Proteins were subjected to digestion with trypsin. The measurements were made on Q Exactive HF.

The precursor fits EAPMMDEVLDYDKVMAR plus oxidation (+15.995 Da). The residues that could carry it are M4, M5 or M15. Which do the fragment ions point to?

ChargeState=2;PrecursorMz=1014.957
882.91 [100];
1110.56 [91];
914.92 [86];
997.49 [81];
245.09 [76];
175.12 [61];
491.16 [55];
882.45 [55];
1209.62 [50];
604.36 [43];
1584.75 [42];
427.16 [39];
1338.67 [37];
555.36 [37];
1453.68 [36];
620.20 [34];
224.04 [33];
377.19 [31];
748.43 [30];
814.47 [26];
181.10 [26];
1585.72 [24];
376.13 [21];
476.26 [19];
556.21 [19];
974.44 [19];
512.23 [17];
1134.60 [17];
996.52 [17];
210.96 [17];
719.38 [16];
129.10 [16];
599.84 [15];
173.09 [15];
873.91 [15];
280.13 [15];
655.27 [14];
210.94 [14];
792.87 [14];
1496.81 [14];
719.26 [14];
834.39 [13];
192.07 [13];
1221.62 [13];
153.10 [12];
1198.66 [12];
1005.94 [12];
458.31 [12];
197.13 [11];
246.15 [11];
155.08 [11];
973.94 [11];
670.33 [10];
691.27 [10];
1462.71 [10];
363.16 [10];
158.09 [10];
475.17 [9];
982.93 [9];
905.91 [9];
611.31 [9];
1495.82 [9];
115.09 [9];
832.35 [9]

M4 carries the modification: EAPM(+15.99)MDEVLDYDKVMAR. A fit to y13^2+ at 792.87 and y13 at 1584.75 is obtained with M4 and not with M5. It is M4, and not M15, that fits y7 at 882.45, y8 at 997.49 and y9 at 1110.56.

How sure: confident
Assigned peaks: 175.12 -> y1 | 246.15 -> y2 | 377.19 -> y3 | 476.26 -> y4 | 604.36 -> y5 | 719.38 -> y6 | 882.45 -> y7 | 997.49 -> y8 | 1110.56 -> y9 | 1209.62 -> y10 | 1338.67 -> y11 | 1453.68 -> y12 | 1584.75 -> y13 | 792.87 -> y13^2+ | 914.92 -> y15^2+ | 158.09 -> y1-NH3 | 882.91 -> y15-CH4SO^2+ | 905.91 -> y15-H2O^2+ | 280.13 -> b3-H2O | 427.16 -> b4-H2O | 173.09 -> a2 | 1005.94 -> precursor-H2O^2+ | 245.09 -> PM(+15.99) internal | 376.13 -> PM(+15.99)M internal | 491.16 -> PM(+15.99)MD internal | 620.20 -> PM(+15.99)MDE internal